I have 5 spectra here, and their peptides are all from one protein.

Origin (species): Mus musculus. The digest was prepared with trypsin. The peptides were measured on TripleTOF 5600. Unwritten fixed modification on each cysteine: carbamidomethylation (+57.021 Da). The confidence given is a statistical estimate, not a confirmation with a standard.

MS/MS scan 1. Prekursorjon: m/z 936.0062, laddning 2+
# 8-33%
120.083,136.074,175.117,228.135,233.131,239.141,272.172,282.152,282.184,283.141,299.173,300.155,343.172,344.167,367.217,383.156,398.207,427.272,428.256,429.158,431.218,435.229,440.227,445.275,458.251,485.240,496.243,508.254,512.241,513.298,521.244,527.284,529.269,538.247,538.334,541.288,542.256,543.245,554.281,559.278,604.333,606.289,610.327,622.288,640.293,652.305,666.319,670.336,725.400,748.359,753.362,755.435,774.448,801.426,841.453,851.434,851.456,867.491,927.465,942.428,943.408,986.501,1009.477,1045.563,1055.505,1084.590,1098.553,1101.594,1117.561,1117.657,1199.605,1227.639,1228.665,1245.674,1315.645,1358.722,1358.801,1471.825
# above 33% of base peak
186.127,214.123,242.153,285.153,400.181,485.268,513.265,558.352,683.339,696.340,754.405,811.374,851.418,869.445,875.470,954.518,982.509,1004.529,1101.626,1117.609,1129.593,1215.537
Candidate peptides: {"NVADILQLETSELQGLK": "99%"}
Peak annotations: 186.127 a2; 214.123 b2; 285.153 b3; 300.155 internal ADI; 383.156 b4-NH3; 400.181 b4; 428.256 y4-NH3; 445.275 y4; 485.268 a5; 496.243 b5-NH3; 513.265 b5; 558.352 y5; 754.405 b7; 774.448 y7; 867.491 b8; 875.470 y8; 986.501 y9-H2O; 1004.529 y9; 1117.609 y10; 1227.639 y11-H2O; 1228.665 y11-NH3; 1245.674 y11; 1471.825 y13

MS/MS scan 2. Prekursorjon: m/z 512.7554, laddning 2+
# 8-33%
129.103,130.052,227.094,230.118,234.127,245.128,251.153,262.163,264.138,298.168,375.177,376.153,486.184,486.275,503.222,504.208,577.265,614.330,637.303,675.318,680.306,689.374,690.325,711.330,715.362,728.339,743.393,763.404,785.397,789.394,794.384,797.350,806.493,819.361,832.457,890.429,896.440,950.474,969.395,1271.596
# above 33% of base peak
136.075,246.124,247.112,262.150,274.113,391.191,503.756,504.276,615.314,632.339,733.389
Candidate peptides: {"QYTQLESR": "99%"}
Peak annotations: 136.075 imm. Y; 245.128 y2-NH3; 262.150 y2; 264.138 a2; 376.153 b3-NH3; 391.191 y3; 486.275 y4-H2O; 503.222 b4-H2O; 503.756 parent-H2O++; 504.208 b4-NH3; 504.276 y4; 614.330 y5-H2O; 615.314 y5-NH3; 632.339 y5; 715.362 y6-H2O; 733.389 y6; 896.440 y7

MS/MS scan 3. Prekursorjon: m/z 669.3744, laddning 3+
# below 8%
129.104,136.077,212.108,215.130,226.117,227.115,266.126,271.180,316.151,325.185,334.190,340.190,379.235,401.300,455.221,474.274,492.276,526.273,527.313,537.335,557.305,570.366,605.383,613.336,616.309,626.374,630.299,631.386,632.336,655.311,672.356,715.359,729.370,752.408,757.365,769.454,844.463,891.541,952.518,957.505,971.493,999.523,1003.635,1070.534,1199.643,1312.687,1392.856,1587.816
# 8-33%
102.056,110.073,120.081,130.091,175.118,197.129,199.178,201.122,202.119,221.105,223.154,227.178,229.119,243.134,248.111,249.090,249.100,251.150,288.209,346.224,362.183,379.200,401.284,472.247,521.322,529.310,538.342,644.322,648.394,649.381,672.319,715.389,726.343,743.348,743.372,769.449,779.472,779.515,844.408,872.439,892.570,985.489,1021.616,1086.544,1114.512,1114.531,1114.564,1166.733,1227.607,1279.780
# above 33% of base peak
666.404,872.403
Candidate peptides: {"DLSRAEAEIELLQHLLR": "99%"}
Peak annotations: 102.056 imm. E; 110.073 imm. H; 175.118 y1; 201.122 a2; 229.119 b2; 271.180 y2-NH3; 316.151 b3; 325.185 y5-NH3++; 401.284 y3; 455.221 b4-NH3; 472.247 b4; 521.322 y4-NH3; 538.342 y4; 649.381 y5-NH3; 655.311 b6-NH3; 666.404 y5; 672.319 b6; 726.343 b7-NH3; 743.372 b7; 779.472 y6; 844.408 a8; 872.403 b8; 892.570 y7; 985.489 b9; 1021.616 y8; 1114.531 b10; 1227.607 b11; 1587.816 b14-H2O

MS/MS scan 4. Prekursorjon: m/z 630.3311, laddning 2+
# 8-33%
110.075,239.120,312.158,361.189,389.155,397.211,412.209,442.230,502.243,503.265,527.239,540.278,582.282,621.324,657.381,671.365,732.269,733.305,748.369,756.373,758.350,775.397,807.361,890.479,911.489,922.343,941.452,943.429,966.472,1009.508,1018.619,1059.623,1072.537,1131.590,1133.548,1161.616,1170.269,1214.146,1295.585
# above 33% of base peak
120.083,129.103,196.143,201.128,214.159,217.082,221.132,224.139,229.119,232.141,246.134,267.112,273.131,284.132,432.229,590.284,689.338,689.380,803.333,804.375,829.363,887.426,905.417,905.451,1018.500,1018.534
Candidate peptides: {"QLLTDVSAAEGR": "99%"}
Peak annotations: 214.159 a2; 224.139 b2-H2O; 232.141 y2; 361.189 y3; 432.229 y4; 503.265 y5; 590.284 y6; 621.324 parent-H2O++; 689.338 y7; 804.375 y8; 887.426 y9-H2O; 905.417 y9; 1018.500 y10; 1131.590 y11

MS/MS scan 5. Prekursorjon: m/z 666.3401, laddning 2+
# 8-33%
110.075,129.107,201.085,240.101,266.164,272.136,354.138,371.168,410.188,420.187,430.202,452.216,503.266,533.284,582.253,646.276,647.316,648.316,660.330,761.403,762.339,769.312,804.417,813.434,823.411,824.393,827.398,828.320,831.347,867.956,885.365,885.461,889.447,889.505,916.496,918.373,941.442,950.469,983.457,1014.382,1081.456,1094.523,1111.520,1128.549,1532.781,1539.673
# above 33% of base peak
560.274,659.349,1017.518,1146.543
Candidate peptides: {"GKEQQLDIMNR": "99%"}
Peak annotations: 272.136 y2-NH3; 533.284 y4; 648.316 y5; 761.403 y6; 889.447 y7; 1017.518 y8; 1128.549 y9-H2O; 1146.543 y9

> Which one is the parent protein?
Centriolin (Cntrl, A2AL36).